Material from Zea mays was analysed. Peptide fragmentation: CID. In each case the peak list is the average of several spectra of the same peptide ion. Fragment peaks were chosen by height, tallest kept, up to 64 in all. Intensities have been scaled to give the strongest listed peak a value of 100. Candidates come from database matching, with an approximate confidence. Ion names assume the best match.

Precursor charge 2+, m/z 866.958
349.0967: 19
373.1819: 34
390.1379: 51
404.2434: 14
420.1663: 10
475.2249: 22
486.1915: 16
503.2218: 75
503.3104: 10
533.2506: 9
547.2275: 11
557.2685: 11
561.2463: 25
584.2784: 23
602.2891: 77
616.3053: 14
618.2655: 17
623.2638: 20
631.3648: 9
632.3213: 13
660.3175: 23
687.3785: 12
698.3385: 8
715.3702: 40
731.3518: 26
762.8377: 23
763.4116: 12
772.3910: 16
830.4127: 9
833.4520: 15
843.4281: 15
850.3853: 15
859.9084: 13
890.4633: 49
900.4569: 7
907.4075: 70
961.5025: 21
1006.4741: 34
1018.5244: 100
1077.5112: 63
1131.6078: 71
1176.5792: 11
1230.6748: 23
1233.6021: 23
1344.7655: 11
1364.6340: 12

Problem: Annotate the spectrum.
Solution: 404.2434 y4; 503.3104 y5 +V; 631.3648 y6 +Q; 833.4520 y8 +AM; 890.4633 y9 +G; 961.5025 y10 +A; 1018.5244 y11 +G; 1131.6078 y12 +L; 1230.6748 y13 +V; 390.1379 b3 +TC[Carbamidomethyl]Q; 503.2218 b4 +L; 602.2891 b5 +V; 715.3702 b6 +L; 772.3910 b7 +G; 843.4281 b8 +A; 900.4569 b9 +G; 486.1915 b4-NH3; 584.2784 b5-H2O; 698.3385 b6-NH3; 475.2249 a4; 687.3785 a6

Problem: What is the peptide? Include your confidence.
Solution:
#1 TC[Carbamidomethyl]QLVLGAGAMQVSGLK | 0.99

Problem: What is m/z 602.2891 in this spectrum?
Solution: At m/z 602.2891 the ion is b5, which denotes the first 5 residues (TCQLV), charge 1+.

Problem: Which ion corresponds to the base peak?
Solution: What appears at m/z 1018.5244 is y11, namely the last 11 residues (GAGAMQVSGLK), charge 1+.

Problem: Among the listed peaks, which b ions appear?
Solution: b3, b4, b5, b6, b7, b8 and b9.

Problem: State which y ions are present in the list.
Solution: y4, y5, y6, y8, y9, y10, y11, y12 and y13.